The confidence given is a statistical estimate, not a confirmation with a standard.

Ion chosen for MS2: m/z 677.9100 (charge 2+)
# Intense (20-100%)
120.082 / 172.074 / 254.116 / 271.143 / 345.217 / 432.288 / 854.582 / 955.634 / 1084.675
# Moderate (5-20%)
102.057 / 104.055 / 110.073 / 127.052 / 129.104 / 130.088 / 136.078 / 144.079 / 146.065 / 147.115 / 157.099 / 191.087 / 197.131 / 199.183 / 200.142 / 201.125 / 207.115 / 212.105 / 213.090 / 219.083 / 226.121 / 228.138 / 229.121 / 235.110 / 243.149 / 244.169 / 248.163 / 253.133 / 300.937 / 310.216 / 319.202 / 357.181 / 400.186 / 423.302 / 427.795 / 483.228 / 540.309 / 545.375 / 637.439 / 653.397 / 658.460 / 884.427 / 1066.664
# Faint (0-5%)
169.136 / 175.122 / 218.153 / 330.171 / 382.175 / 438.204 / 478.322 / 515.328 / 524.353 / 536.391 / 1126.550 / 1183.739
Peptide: NGVETPVLILTAK - high, 99%
Modified residues: none
Molecular formula: C61H107N15O19
Calculated mass: 1353.7868 Da
Precursor mass error: +13.8 ppm
Bonds covered: 10 of 12
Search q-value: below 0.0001
Protein match: Response regulator transcription factor (KII88_08830, A0AB35G0X4)
Position in protein: 72-84
Order taken from the database: N1-G2, P6-V7
Peak annotations:
y1 147.12
y2 218.15
y3 319.20
y4 432.29
y5 545.38
y6 658.46
y8 854.58
y8^2+ 427.80
y9 955.63
y9^2+ 478.32
y10 1084.68
y11 1183.74
b2 172.07
b3 271.14
b4 400.19
y1-H2O 129.10
y1-NH3 130.09
y2-H2O 200.14
y2-NH3 201.13
y10-H2O 1066.66
b3-H2O 253.13
b3-NH3 254.12
b4-H2O 382.18
b5-H2O 483.23
a2 144.08
a3 243.15
GV internal 157.10
PV-CO internal 169.14
PV internal 197.13
VE internal 229.12
PVL internal 310.22
VET internal 330.17
PVLI internal 423.30
PVLIL internal 536.39
PVLILT internal 637.44
Imm-E 102.06

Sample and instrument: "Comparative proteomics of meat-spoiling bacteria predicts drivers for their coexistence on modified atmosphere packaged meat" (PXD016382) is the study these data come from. Conditions of this sample: material: bacterial cells; medium: meat simulation medium; time: exponential growth phase. Digestion was done with trypsin. For these measurements the instrument was Q Exactive HF-X and fragmentation was done by HCD.